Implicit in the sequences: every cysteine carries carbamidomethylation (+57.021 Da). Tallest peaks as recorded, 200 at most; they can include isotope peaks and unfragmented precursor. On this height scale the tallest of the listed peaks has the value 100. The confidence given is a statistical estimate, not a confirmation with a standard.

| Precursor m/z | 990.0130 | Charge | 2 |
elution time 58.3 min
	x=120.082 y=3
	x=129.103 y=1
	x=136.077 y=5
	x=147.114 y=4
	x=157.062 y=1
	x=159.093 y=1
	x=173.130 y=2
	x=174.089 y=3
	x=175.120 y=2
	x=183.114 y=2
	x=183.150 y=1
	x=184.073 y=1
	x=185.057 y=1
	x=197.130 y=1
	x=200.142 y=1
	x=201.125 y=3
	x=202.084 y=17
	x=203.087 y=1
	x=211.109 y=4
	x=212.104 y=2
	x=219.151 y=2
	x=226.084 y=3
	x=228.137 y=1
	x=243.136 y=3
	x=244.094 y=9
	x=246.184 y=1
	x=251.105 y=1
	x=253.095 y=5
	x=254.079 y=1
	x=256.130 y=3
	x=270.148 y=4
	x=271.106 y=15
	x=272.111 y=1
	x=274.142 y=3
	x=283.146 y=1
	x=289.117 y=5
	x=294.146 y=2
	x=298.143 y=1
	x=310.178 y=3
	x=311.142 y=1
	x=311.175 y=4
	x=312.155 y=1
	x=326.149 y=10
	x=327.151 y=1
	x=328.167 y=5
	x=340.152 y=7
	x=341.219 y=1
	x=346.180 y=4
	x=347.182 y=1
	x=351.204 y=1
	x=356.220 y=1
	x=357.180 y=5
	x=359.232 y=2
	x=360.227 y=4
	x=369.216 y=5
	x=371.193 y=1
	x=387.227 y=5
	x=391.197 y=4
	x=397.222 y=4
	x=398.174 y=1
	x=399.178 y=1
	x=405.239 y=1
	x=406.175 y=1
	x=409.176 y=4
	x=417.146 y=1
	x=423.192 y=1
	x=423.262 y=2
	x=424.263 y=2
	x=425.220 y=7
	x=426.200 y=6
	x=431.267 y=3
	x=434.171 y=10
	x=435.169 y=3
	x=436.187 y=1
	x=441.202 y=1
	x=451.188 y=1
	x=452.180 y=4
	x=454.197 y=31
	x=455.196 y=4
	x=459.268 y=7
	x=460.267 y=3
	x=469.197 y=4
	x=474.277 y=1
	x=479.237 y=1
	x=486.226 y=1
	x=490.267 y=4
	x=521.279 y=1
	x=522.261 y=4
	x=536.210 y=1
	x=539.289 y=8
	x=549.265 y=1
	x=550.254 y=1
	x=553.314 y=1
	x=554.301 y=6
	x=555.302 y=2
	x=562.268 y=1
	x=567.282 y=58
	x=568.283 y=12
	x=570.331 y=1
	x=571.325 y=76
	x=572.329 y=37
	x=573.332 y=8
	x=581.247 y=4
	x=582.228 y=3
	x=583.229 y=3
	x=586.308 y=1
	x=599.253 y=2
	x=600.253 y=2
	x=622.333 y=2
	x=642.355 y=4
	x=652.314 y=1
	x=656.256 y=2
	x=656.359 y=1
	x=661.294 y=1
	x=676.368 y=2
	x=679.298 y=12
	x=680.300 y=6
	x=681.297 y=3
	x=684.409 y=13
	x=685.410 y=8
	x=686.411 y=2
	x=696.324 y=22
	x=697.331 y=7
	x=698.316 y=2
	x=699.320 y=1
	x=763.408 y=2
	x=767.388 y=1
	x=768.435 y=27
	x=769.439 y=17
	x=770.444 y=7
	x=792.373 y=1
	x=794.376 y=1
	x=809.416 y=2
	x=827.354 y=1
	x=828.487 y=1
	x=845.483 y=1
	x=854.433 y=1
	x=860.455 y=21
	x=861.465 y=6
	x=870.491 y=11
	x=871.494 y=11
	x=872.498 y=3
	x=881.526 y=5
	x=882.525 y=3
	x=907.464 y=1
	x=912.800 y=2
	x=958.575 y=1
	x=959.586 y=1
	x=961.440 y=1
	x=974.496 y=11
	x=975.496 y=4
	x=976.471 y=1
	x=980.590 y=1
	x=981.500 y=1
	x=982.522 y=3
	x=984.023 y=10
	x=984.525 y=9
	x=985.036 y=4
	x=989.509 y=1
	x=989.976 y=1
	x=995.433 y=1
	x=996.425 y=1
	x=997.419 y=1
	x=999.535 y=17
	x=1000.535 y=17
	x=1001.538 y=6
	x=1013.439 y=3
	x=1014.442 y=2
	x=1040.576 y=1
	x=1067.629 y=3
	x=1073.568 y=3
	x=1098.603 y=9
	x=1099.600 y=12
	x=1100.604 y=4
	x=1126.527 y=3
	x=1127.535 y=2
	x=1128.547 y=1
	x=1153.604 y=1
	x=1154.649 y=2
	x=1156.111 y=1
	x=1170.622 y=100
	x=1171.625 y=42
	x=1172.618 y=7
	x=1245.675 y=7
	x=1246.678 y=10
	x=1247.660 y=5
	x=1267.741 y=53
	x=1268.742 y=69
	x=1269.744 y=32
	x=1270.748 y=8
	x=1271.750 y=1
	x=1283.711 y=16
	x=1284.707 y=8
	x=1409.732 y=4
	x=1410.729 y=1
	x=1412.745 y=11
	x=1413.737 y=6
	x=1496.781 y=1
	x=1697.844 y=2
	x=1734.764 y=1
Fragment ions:
175.12	y(1)
391.20	y(3)
490.27	y(4)
676.37	y(6)
763.41	y(7)
860.46	y(8)
974.50	y(9)
1073.57	y(10)
1170.62	y(11)
1283.71	y(12)
642.36	y(12)++
1412.75	y(13)
211.11	b(2)
340.15	b(3)
454.20	b(4)
567.28	b(5)
696.32	b(6)
809.42	b(7)
571.33	y(5)-H2O
479.24	y(9)-NH3++
1153.60	y(11)-NH3
436.19	b(4)-H2O
549.27	b(5)-H2O
550.25	b(5)-NH3
679.30	b(6)-NH3
183.11	a(2)
312.16	a(3)
426.20	a(4)
539.29	a(5)
981.50	parent-NH3++
197.13	internal PV
200.14	internal NL-CO
212.10	internal NP
226.08	internal EN-H2O
228.14	internal NL
243.14	internal LE
244.09	internal EN
256.13	internal SSV-H2O
274.14	internal SSV
311.18	internal PVN
356.22	internal LEL
357.18	internal ENL
371.19	internal PSSV
486.23	internal ENLE
455.20	b(4) 13C
568.28	b(5) 13C
572.33	y(5)-H2O 13C
573.33	y(5)-H2O 13C2
680.30	b(6)-NH3 13C
697.33	b(6) 13C
861.47	y(8) 13C
975.50	y(9) 13C
1171.63	y(11) 13C
1284.71	y(12) 13C
1413.74	y(13) 13C
Ranked matches: {"[Gln->pyro-Glu]-QVENLELPVNPSSVVSER": "99%"}
Modifications: cyclisation to pyroglutamate on the N-terminus | Elemental formula: C85H139N23O31 | Monoisotopic mass: 1978.0007 Da | Precursor mass error: +5.4 ppm | Matched intensity: 47% | Protein match: 5-hydroxytryptamine receptor 2C (HTR2C, P28335) | Residues: 437-454 | Residues whose order the peaks leave open: Q1-V2, S13-V14, S16-E17

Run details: Organism of origin: Homo sapiens. Ion dissociation was performed by HCD.